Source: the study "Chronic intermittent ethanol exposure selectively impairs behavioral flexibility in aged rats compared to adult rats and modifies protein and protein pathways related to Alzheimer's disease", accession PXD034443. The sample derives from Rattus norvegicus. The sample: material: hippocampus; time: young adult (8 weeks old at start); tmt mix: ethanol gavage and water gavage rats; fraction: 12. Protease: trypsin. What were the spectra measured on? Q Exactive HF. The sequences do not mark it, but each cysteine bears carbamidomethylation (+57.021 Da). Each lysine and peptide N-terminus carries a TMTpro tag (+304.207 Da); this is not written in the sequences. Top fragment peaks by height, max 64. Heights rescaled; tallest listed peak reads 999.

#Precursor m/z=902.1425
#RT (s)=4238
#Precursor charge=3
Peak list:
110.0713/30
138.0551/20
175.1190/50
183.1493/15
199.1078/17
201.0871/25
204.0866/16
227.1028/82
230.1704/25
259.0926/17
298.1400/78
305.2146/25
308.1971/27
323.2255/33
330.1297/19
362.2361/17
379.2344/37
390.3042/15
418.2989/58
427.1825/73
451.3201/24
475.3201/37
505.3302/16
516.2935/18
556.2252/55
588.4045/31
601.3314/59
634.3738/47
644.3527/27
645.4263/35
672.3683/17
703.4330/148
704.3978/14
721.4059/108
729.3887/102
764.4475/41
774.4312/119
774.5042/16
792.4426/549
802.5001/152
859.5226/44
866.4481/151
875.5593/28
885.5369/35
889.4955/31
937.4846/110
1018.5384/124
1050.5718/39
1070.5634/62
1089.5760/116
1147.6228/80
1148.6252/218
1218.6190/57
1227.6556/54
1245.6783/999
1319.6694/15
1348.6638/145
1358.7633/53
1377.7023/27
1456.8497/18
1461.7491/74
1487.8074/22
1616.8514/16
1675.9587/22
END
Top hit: ISESAPEAEELPPIAHGAPITDR
Certainty: 0.99
Not ruled out: none found
Formula: C112[13C]7H191N29[15N]2O40; Error: +0.6 ppm; Matched intensity: 51%; Backbone bonds with an ion: 17 of 22; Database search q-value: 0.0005; Source protein: Protein IMPACT (Impact, Q5GFD9); Protein positions: 158-180; Protein's organism: Rattus norvegicus; Measured neutral mass: 2703.406 Da
Assignments: [(792.4426, "b5"), (866.4481, "y8"), (1018.5384, "b7"), (774.4312, "b5-H2O"), (1089.5760, "b8"), (937.4846, "y9"), (721.4059, "b4"), (729.3887, "y7"), (227.1028, "int. PE"), (1147.6228, "y11"), (298.1400, "int. APE"), (427.1825, "int. PEAE"), (601.3314, "y5"), (418.2989, "b1"), (1218.6190, "b9"), (556.2252, "int. PEAEE"), (1227.6556, "y12-NH3"), (175.1190, "y1"), (634.3738, "b3"), (764.4475, "a5"), (1050.5718, "y10"), (379.2344, "int. PPIA"), (889.4955, "b6"), (110.0713, "immonium H"), (308.1971, "int. LPP"), (201.0871, "int. EA"), (305.2146, "cleaved tag"), (330.1297, "int. EAE"), (516.2935, "int. PPIAH"), (259.0926, "int. EE"), (672.3683, "y6"), (199.1078, "int. PE-CO"), (505.3302, "b2"), (390.3042, "a1")]